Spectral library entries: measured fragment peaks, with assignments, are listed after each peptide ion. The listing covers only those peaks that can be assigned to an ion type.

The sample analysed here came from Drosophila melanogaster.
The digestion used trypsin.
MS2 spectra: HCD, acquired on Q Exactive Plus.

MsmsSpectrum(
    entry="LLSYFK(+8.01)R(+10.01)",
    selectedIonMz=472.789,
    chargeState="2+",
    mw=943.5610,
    mz_array=np.array([86.097, 120.081, 136.076, 185.128, 199.181, 227.176, 359.704, 416.246, 631.368, 718.402, 831.485]),
    intensity_array=np.array([100, 7, 14, 27, 35, 10, 9, 8, 5, 41, 5]),
    ann=["immonium L/I", "immonium F", "immonium Y", "y1", "a2", "b2", "y5²⁺", "y6²⁺", "y4", "y5", "y6"]
)
Match probability: 98%

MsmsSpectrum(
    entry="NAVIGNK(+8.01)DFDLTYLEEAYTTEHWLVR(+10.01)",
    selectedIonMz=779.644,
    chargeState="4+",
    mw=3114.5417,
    mz_array=np.array([215.139, 257.161, 285.156, 397.280, 398.240, 526.282, 583.359, 607.813, 639.832, 643.332, 707.853, 720.419, 763.369, 772.374, 828.917, 849.462, 906.777, 910.448, 944.472, 950.508, 960.970, 977.495, 1017.515, 1051.556, 1082.536, 1206.076, 1214.620, 1278.654, 1285.657, 1414.699, 1543.742]),
    intensity_array=np.array([12, 12, 100, 12, 13, 13, 20, 20, 14, 22, 31, 24, 18, 66, 64, 15, 31, 51, 61, 32, 34, 33, 13, 52, 32, 14, 42, 13, 24, 16, 13]),
    ann=["int. LT", "a3", "b3", "y3", "b4", "y8²⁺", "y4", "y9²⁺", "b12-H2O²⁺", "y10²⁺", "y11²⁺", "y5", "y12-H2O²⁺", "y12²⁺", "y13²⁺", "y6", "y22³⁺", "y14²⁺", "y23³⁺", "y7", "y15²⁺", "y24³⁺", "y16²⁺", "y8", "b10", "y19²⁺", "y9", "b12-H2O", "y10", "y11", "y12"]
)
Match probability: 99%

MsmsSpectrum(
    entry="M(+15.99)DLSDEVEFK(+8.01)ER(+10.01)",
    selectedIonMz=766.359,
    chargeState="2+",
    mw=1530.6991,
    mz_array=np.array([120.081, 185.128, 201.124, 263.070, 312.155, 314.170, 376.154, 450.279, 597.347, 635.326, 726.391, 734.359, 757.350, 825.458, 954.502, 1069.529, 1156.561, 1269.645]),
    intensity_array=np.array([13, 23, 11, 66, 12, 14, 56, 15, 22, 39, 31, 100, 18, 23, 26, 28, 83, 22]),
    ann=["immonium F", "y1", "int. LS", "b2", "b3-CH4SO", "y2", "b3", "y3", "y4", "y10²⁺", "y5", "prec-CH4SO²⁺", "prec-H2O²⁺", "y6", "y7", "y8", "y9", "y10"]
)
Match probability: 99%

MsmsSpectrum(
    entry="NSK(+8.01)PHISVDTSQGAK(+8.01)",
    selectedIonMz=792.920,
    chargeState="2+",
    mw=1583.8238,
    mz_array=np.array([137.117, 155.127, 202.083, 206.138, 224.149, 235.119, 283.186, 320.181, 321.165, 338.192, 572.304, 599.325, 624.328, 667.379, 685.388, 692.383, 714.351, 715.862, 735.902, 783.913, 784.409, 813.420, 900.452, 986.512, 1013.536, 1150.595, 1247.649]),
    intensity_array=np.array([78, 7, 9, 4, 14, 10, 8, 11, 13, 15, 4, 17, 30, 5, 10, 14, 5, 7, 5, 18, 35, 4, 31, 9, 14, 7, 100]),
    ann=["y1-H2O", "y1", "b2", "int. SK(+8.01)-H2O", "int. SK(+8.01)", "int. PH", "y3", "b3-H2O", "b3-NH3", "b3", "b5", "y6", "y12²⁺", "b6-H2O", "b6", "y13²⁺", "y7", "b14²⁺", "y14²⁺", "prec-H2O²⁺", "prec-NH3²⁺", "y8", "y9", "b9", "y10", "y11", "y12"]
)
Match probability: 99%

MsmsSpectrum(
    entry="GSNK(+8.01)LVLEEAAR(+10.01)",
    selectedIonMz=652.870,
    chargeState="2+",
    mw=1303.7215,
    mz_array=np.array([185.128, 251.160, 327.202, 377.203, 378.186, 395.213, 456.245, 490.287, 491.267, 508.298, 523.820, 580.842, 585.287, 607.366, 643.865, 698.372, 720.450, 797.440, 910.524, 1046.632]),
    intensity_array=np.array([11, 16, 9, 13, 10, 16, 14, 20, 6, 39, 16, 7, 21, 22, 29, 61, 7, 100, 80, 6]),
    ann=["y1", "int. NK(+8.01)", "y3", "b4-H2O", "b4-NH3", "b4", "y4", "b5-H2O", "b5-NH3", "b5", "y9²⁺", "y10²⁺", "y5", "b6", "prec-H2O²⁺", "y6", "b7", "y7", "y8", "y9"]
)
Match probability: 99%